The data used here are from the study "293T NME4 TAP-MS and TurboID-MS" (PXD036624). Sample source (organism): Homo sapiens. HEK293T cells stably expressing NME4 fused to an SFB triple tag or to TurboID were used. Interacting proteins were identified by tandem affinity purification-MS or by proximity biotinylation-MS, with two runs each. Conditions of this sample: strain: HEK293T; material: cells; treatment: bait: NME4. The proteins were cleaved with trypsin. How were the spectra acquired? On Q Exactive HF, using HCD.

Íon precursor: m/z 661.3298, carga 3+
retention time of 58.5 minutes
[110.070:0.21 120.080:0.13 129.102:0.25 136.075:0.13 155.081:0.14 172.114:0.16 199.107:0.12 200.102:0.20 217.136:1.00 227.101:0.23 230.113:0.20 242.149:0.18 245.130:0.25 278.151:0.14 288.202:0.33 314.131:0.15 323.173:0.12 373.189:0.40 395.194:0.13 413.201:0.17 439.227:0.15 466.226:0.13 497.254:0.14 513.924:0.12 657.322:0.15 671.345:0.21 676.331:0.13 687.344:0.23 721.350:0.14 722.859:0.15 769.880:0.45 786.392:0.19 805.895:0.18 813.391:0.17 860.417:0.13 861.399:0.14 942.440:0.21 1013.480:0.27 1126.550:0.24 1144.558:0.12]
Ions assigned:
H immonium 110.070
Y immonium 136.075
PE-CO internal 199.107
QA internal 200.102
a2 217.136
PE internal 227.101
LQ internal 242.149
b2 245.130
y2 288.202
PES internal 314.131
b3 373.189
PESV internal 413.201
y5 676.331
y12^2+ 721.350
y13^2+ 769.880
y6 813.391
y15-H2O^2+ 860.417
y7 942.440
y8 1013.480
y9 1126.550
Assignment: MLQAPESVLAEHYQD(-h2o)LR
Confidence in the match: strong, 85%
Error: -2.6 ppm
Protein: Nucleoside diphosphate kinase, mitochondrial (NME4, O00746)
Protein positions: 73-89
Observed mass: 1980.968 Da